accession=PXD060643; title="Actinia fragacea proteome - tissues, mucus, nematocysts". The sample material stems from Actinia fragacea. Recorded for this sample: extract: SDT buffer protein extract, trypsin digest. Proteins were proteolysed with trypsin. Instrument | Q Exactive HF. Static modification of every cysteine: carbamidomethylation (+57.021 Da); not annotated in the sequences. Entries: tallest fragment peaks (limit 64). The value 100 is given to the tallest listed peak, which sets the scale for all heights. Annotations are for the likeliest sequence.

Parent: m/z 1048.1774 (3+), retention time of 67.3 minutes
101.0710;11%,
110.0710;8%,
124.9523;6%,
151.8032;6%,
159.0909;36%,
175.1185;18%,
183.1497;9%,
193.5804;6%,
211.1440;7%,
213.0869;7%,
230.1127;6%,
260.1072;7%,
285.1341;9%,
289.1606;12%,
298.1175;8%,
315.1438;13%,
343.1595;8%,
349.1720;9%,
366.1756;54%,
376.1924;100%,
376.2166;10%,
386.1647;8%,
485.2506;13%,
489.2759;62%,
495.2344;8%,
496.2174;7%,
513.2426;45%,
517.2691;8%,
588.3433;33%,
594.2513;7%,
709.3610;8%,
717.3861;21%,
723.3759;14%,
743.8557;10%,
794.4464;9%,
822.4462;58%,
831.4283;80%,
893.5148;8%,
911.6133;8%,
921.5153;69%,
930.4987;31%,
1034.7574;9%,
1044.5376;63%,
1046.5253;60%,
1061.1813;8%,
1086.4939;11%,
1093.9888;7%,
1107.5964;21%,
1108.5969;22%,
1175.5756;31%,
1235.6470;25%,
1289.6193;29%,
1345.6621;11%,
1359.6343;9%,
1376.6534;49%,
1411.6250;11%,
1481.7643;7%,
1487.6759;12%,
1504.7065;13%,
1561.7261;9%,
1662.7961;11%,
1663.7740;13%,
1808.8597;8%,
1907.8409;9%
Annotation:
175.1185	y1+
289.1606	y2+
376.1924	y3+
489.2759	y4+
588.3433	y5+
717.3861	y6+
831.4283	y7+
930.4987	y8+
1044.5376	y9+
1175.5756	y10+
1289.6193	y11+
1376.6534	y12+
1504.7065	y13+
366.1756	b3+
513.2426	b4+
723.3759	b6+
822.4462	b7+
921.5153	b8+
1107.5964	b9+
1235.6470	b10+
1359.6343	y12-NH3+
1487.6759	y13-NH3+
743.8557	y13-H2O++
495.2344	b4-H2O+
485.2506	a4+
893.5148	a8+
183.1497	PL-CO internal
211.1440	PL internal
230.1127	QT internal
285.1341	HF internal
315.1438	WQ internal
343.1595	VNE internal
101.0710	Q immonium
110.0710	H immonium
159.0909	W immonium
1108.5969	b9+ 13C
Candidates, best first:
1. IDHFPLVVWQTGSGTQSNMNVNEVISNR 0.90
PTMs: none
Formula: C136H212N40O44S
Calculated monoisotopic mass: 3141.5302 Da
Share of listed intensity explained: 78%
Cleavages seen: 20 of 27
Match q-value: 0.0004
Protein: fumarate hydratase (LOC116294387, A0A6P8HN98)
Location: 121-148
Termini: one end was not made by the enzyme
Order not fixed by the main ion series: I1-H3, P5-L6, T11-T15